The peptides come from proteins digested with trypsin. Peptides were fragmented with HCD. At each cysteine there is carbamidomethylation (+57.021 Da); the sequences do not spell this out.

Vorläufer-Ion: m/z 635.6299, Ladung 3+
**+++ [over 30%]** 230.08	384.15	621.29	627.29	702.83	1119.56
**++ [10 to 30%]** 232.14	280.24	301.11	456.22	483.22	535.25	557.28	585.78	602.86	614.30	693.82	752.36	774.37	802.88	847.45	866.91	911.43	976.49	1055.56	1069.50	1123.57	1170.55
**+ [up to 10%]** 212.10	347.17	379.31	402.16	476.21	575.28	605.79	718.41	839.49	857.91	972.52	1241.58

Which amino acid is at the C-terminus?
Arginine, symbol R.

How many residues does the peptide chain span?
18 residues.

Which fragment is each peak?
232.14  y(2)
347.17  y(3)
476.21  y(4)
575.28  y(5)
774.37  y(7)
911.43  y(8)
456.22  y(8)²⁺
1069.50  y(10)
535.25  y(10)²⁺
1170.55  y(11)
585.78  y(11)²⁺
1241.58  y(12)
621.29  y(12)²⁺
702.83  y(13)²⁺
752.36  y(14)²⁺
802.88  y(15)²⁺
866.91  y(17)²⁺
230.08  b(2)
301.11  b(3)
402.16  b(4)
693.82  y(13)-H2O²⁺
857.91  y(17)-H2O²⁺
384.15  b(4)-H2O
483.22  b(5)-H2O

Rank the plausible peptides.
* [+43.0058]-EGATVYATGTHAQVEDGR, probability 0.99

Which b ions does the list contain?
b2, b3 and b4.

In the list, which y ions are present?
y2, y3, y4, y5, y7, y8, y10, y11, y12, y13, y14, y15 and y17.

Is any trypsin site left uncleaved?
Zero missed sites.